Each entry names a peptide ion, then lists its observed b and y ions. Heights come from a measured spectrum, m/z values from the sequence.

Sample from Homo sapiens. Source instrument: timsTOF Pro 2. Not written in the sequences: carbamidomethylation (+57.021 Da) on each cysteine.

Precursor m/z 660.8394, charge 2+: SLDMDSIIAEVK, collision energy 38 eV
201.123:0.07 = b2
246.181:0.11 = y2
316.150:0.71 = b3
375.224:0.21 = y3
446.261:0.41 = y4
447.191:0.08 = b4
559.345:0.53 = y5
562.218:0.22 = b5
649.250:0.06 = b6
672.429:0.18 = y6
759.461:0.66 = y7
762.334:0.06 = b7
874.488:0.83 = y8
875.418:0.05 = b8
946.455:0.02 = b9
1005.529:0.41 = y9
1075.498:0.01 = b10
1120.555:1.00 = y10
1174.566:0.01 = b11
1233.640:0.02 = y11

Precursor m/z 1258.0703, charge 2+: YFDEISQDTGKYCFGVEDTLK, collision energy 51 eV
605.314:0.97 = y5
668.293:0.80 = b5
755.325:0.33 = b6
883.383:1.00 = b7
998.410:0.62 = b8
1068.503:0.42 = y9
1231.566:0.42 = y10
1447.638:0.98 = b12

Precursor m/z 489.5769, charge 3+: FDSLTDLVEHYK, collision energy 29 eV
310.176:0.45 = y2
350.135:0.71 = b3
447.235:0.25 = y3
463.219:0.38 = b4
502.756:0.38 = y8^2+
564.266:0.44 = b5
576.278:0.89 = y4
602.814:0.40 = y10^2+
660.328:0.46 = y11^2+
660.809:0.45 = b11^2+
675.346:0.72 = y5
679.293:0.28 = b6
788.430:0.37 = y6
903.457:1.00 = y7
1004.505:0.42 = y8
1117.589:0.22 = y9

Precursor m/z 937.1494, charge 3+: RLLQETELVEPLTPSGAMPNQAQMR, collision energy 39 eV
374.182:0.19 = y6^2+
422.708:0.39 = y7^2+
434.218:0.29 = y3
435.738:0.33 = b7^2+
488.229:0.31 = y8^2+
492.280:0.26 = b8^2+
505.255:0.31 = y4
511.335:0.03 = b4
541.814:0.27 = b9^2+
552.258:0.40 = y10^2+
606.335:0.19 = b10^2+
633.314:0.21 = y5
640.378:0.13 = b5
644.300:1.00 = y12^2+
654.862:0.26 = b11^2+
694.824:0.45 = y13^2+
711.404:0.25 = b12^2+
747.357:0.07 = y6
761.927:0.74 = b13^2+
799.893:0.32 = y15^2+
844.409:0.62 = y7
853.970:0.16 = b15^2+
864.414:0.27 = y16^2+
870.468:0.19 = b7
882.481:0.22 = b16^2+
917.999:0.33 = b17^2+
975.450:0.25 = y8
983.519:0.24 = b18^2+
983.552:0.22 = b8
1046.487:0.15 = y9
1082.620:0.57 = b9
1103.508:0.16 = y10
1153.096:0.17 = b21^2+
1188.615:0.14 = b22^2+
1190.541:0.17 = y11
1211.663:0.40 = b10
1252.644:0.13 = b23^2+
1287.593:0.33 = y12
1388.641:0.12 = y13
1421.800:0.18 = b12
1501.725:0.15 = y14
1522.848:0.13 = b13
1598.778:0.07 = y15